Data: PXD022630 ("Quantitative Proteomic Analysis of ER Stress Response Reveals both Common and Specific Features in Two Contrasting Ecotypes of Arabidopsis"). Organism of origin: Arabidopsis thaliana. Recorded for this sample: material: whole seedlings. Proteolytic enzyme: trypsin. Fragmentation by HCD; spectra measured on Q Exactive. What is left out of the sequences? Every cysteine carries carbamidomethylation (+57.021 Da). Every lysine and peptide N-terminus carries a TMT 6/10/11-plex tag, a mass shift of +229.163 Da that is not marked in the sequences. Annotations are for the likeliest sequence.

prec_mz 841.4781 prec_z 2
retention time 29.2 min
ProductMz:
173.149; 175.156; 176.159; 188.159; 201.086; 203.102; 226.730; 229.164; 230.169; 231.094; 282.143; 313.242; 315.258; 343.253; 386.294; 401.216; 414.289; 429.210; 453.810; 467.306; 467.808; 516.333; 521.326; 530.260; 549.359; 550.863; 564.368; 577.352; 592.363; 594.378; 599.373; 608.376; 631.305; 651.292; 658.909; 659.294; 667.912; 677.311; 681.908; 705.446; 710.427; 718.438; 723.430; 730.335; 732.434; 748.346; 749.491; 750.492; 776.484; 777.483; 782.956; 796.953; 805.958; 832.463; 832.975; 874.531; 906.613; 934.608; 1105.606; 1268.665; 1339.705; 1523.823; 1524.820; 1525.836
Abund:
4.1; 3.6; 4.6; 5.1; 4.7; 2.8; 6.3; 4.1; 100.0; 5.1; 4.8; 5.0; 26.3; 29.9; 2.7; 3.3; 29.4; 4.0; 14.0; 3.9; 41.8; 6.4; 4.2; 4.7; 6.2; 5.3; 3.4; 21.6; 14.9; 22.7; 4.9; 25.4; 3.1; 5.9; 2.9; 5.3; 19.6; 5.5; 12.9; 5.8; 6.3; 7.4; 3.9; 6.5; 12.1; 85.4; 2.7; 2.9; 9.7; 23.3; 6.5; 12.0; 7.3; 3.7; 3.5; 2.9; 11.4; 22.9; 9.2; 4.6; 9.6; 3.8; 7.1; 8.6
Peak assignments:
  201.086 y2-H2O+
  203.102 int. TE-CO
  230.169 tag ion
  231.094 int. TE
  282.143 int. PPS
  315.258 a1+
  343.253 b1+
  386.294 a2+
  414.289 b2+
  429.210 int. PPSF
  516.333 b5++
  521.326 int. YK
  530.260 int. PPSFT
  549.359 a3+
  577.352 b3+
  592.363 int. AYK
  599.373 b7-H2O++
  608.376 b7++
  651.292 y6+
  659.294 int. PPSFTE
  681.908 b8++
  723.430 b9-H2O++
  730.335 y7-H2O+
  732.434 b9++
  748.346 y7+
  796.953 b10++
  906.613 a4+
  934.608 b4+
  1105.606 y8+
  1268.665 y9+
  1339.705 y10+
Proposed peptide: IAYKPPSFTEA
Match probability: 99%
Modified residues: only the fixed ones
Formula: C74[13C]8H126N14[15N]2O21
Termini: one end was not made by the enzyme